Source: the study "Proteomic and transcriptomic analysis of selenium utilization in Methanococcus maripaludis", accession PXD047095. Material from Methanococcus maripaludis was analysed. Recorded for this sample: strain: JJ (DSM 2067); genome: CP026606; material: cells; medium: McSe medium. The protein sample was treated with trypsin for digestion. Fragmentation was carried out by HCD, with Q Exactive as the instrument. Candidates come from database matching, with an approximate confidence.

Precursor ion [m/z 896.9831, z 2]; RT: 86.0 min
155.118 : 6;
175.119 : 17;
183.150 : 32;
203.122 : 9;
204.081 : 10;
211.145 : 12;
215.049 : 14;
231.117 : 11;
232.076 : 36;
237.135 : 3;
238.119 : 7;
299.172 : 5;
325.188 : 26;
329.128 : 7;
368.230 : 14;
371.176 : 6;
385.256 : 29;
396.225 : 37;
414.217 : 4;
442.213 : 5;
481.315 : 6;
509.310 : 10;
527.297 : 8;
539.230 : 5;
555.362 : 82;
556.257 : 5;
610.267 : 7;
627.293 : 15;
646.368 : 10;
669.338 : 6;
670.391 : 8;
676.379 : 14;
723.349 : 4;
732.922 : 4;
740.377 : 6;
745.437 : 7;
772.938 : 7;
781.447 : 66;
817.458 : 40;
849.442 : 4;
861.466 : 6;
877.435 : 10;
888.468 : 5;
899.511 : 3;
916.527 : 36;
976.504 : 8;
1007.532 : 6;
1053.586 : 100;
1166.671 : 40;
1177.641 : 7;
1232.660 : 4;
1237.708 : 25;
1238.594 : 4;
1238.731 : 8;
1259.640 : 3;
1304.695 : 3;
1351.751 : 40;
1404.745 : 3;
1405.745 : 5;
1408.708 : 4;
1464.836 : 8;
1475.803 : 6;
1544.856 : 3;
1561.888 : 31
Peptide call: AC[+57.0215]PINAIHVFDGIPIR (99%)
Molecular formula: C81H129N23O21S
Precursor mass error: +3.5 ppm
Backbone bonds with an ion: 13 of 15
Order taken from the database: G12-I13, P14-I15
Annotation:
- 175.119: y1
- 385.256: y3
- 555.362: y5
- 670.391: y6
- 817.458: y7
- 916.527: y8
- 1053.586: y9
- 527.297: y9²⁺
- 1166.671: y10
- 1237.708: y11
- 1351.751: y12
- 676.379: y12²⁺
- 1464.836: y13
- 732.922: y13²⁺
- 1561.888: y14
- 781.447: y14²⁺
- 861.466: y15²⁺
- 232.076: b2
- 329.128: b3
- 442.213: b4
- 556.257: b5
- 627.293: b6
- 740.377: b7
- 877.435: b8
- 976.504: b9
- 1238.594: b11
- 1408.708: b13
- 368.230: y3-NH3
- 481.315: y4-NH3
- 1544.856: y14-NH3
- 772.938: y14-NH3²⁺
- 539.230: b5-NH3
- 610.267: b6-NH3
- 723.349: b7-NH3
- 204.081: a2
- 414.217: a4
- 849.442: a8
- 888.468: parent-NH3²⁺
- 183.150: PI-CO internal
- 211.145: PI internal
- 237.135: HV internal
- 299.172: INA internal
- 325.188: PIN internal
- 371.176: C[+57.0215]PI internal
- 396.225: PINA internal
- 509.310: PINAI internal
- 646.368: PINAIH internal